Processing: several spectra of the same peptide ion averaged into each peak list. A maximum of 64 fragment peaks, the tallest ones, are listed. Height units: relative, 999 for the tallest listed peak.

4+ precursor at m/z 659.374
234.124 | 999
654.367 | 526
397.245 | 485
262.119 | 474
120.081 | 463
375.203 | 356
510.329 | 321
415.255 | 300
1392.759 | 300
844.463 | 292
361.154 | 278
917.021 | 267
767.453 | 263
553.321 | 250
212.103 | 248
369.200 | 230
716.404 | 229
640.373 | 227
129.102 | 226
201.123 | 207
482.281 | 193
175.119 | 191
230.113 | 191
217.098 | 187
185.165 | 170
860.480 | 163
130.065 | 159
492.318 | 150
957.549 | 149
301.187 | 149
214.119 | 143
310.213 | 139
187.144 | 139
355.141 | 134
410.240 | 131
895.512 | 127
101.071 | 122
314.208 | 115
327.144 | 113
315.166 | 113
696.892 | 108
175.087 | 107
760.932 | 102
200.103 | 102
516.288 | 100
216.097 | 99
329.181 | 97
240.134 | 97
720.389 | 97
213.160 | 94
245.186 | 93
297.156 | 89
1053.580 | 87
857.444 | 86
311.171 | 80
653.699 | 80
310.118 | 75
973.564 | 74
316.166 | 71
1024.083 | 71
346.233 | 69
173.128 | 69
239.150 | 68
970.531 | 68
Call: NFIVNTILAQKPELSAQLTAIGHR - 99%
Mods: none | Theoretical neutral mass: 2633.4653 Da | Share of listed intensity explained: 54% | Bond coverage: 16 of 23 | Protein: Acetate kinase (ackA, P0A6A3) | Residues: 68-91 | Order not fixed by the main ion series: N1-F2, V4-N5, A9-Q10, P12-L14, S15-A16, G22-H23
Marked peaks:
101.071  imm(Q)
120.081  imm(F)
173.128  int(LS-CO)
175.119  y1
185.165  int(IV-CO)
200.103  int(AQ)
201.123  int(LS)
213.160  int(IV)
214.119  int(VN)
216.097  int(NT)
234.124  a2
262.119  b2
297.156  int(VNT-H2O)
311.171  int(NTI-H2O)
315.166  int(VNT)
329.181  int(NTI)
369.200  y3
375.203  b3
482.281  y4
553.321  y5
654.367  y6
760.932  y14++
767.453  y7
860.480  y16++
895.512  y8
917.021  y17++
973.564  y18++
1024.083  y19++
1053.580  y10
1392.759  y13

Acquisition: Source organism: Escherichia coli. MS2 fragmentation method: HCD.